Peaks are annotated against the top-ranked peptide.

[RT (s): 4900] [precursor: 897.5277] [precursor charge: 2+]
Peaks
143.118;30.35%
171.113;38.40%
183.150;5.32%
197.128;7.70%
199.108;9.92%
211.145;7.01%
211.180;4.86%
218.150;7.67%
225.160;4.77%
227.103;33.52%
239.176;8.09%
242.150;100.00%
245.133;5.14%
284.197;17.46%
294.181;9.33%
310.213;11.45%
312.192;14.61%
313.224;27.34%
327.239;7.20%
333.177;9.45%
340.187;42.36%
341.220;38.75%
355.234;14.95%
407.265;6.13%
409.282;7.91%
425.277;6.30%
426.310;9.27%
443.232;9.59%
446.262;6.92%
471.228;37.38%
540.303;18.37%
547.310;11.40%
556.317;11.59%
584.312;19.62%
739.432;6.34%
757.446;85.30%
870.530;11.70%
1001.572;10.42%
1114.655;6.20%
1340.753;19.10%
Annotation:
218.150: y2
333.177: y3
446.262: y4
547.310: y5
757.446: y7
870.530: y8
1001.572: y9
1114.655: y10
1340.753: y12
171.113: b2
242.150: b3
341.220: b4
739.432: y7-H2O
143.118: a2
313.224: a4
183.150: internal LP-CO
199.108: internal PE-CO
211.145: internal LP
227.103: internal PE
245.133: internal IM
284.197: internal IAV
294.181: internal PLT-H2O
310.213: internal VLP
312.192: internal PLT
340.187: internal LPE
425.277: internal IPLT
471.228: internal PEIM
540.303: internal PLTID
584.312: internal PEIMI
Matches: {"GIAVLPEIMIPLTIDAK": 0.99}
Molecular formula: C83H144N18O23S
Monoisotopic mass: 1793.0372 Da
Explained intensity: 88%
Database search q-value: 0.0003
Order taken from the database: G1-I2, P6-E7, P11-L12, A16-K17

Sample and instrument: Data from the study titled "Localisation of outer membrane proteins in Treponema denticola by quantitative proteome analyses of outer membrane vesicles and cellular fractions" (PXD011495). Sample source (organism): Treponema denticola ATCC 35405. Digested with trypsin. The mass spectrometer used was Q Exactive, with HCD as the fragmentation method.